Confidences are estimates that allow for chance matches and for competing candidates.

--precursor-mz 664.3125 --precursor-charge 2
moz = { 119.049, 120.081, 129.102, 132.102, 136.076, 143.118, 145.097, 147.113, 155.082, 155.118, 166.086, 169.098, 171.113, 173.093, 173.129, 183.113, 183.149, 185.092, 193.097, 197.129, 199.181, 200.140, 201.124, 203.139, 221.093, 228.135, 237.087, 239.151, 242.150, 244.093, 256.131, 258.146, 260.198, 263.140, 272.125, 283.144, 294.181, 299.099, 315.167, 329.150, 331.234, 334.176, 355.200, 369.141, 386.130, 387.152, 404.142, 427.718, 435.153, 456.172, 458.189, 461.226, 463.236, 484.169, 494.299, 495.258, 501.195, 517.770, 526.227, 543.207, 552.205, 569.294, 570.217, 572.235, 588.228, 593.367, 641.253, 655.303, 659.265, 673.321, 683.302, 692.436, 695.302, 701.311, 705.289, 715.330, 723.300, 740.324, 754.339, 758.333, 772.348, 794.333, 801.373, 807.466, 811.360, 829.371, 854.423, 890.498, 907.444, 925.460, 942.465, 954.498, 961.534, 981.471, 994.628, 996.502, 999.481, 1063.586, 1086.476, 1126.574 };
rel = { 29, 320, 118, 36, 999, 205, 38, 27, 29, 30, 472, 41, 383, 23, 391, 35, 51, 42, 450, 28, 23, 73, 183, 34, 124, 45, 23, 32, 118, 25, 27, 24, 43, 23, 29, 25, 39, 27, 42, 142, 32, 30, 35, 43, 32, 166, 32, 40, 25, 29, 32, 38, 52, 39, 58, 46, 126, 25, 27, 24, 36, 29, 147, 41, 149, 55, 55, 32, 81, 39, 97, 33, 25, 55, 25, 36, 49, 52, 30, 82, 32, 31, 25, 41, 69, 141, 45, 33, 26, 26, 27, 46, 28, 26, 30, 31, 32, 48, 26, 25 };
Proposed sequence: AVAPSSDNSIGYF - firm
Precursor mass error: +0.9 ppm | Explained intensity: 66% | Protein: ATP synthase F(0) complex subunit B1, mitochondrial (asb-1, Q20053) | Observed mass: 1326.610 Da | Peptide ends: one end was not made by the enzyme
Identified fragments: y1+ 166.086; y2+ 329.150; y10+ 1086.476; b2+ 171.113; b3+ 242.150; b9+ 829.371; b11+ 999.481; y6-NH3+ 683.302; b6-H2O+ 495.258; b9-H2O+ 811.360; b11-H2O+ 981.471; a2+ 143.118; a9+ 801.373; precursor-H2O++ 655.303; int(AP) 169.098; int(SI-CO) 173.129; int(SI-H2O) 183.113; int(PS) 185.092; int(GY-CO) 193.097; int(SI) 201.124; int(GY) 221.093; int(APS) 256.131; int(SIG) 258.146; int(PSS) 272.125; int(NSI) 315.167; int(IGY) 334.176; int(VAPS) 355.200; int(PSSD) 387.152; int(SSDN) 404.142; int(PSSDN) 501.195; int(PSSDNS) 588.228; immonium F 120.081; immonium Y 136.076

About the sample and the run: Species: Caenorhabditis elegans. Recorded for this sample: strain: syp-4::ha(ie29); gfp::cosa-1(meIs8); genotype: HA-tagged SYP-4, GFP-tagged COSA-1; material: meiotic nuclei from germline; time: young adult (48 hours after L1); medium: peptone-enriched nematode growth medium with E. coli OP50; treatment: bait: anti-HA antibody (SYP-4::HA); extract: anti-HA immunoprecipitation, in-gel digestion. The digest was prepared with chymotrypsin.